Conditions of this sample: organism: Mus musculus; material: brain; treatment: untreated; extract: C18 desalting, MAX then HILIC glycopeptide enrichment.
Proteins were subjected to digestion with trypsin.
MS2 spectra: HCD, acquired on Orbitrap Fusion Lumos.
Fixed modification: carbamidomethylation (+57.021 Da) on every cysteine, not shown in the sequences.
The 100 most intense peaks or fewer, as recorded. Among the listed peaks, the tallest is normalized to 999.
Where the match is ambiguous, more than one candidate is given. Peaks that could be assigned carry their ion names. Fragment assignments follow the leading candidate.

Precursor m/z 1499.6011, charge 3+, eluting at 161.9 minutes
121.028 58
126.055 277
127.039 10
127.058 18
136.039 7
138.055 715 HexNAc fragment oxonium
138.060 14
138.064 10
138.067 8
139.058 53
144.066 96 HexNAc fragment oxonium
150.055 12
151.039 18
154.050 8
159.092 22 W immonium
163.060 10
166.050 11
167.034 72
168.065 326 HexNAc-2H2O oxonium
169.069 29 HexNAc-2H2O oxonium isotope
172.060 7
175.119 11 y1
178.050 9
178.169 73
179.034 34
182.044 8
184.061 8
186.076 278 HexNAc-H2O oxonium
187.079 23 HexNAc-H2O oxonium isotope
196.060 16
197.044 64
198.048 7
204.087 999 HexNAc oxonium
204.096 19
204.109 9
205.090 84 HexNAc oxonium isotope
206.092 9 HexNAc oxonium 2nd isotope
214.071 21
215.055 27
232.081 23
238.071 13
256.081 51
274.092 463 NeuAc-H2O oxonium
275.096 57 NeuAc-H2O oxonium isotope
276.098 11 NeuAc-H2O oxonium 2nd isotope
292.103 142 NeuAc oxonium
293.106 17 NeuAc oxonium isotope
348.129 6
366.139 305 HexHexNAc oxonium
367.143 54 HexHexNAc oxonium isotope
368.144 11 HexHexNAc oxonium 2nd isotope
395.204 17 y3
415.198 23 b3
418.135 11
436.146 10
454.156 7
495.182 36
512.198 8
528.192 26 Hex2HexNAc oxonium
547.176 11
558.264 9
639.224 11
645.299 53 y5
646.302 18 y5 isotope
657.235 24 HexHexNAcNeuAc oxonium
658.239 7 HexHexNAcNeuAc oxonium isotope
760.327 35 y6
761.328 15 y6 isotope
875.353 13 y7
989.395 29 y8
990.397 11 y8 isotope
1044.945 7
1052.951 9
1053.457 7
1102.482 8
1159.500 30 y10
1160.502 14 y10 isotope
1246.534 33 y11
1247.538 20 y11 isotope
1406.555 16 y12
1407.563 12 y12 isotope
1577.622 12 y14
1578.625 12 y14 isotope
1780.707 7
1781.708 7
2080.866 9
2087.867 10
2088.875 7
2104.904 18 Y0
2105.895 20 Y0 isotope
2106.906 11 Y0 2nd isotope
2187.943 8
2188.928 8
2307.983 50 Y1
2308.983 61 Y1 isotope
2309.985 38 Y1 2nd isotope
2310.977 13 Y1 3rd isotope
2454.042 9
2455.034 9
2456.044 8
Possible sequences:
- LDWLGNCSGLNDDSYGYR carrying about 2392 Da of N-glycan of unsettled composition | probable
Observed mass: 4495.781 Da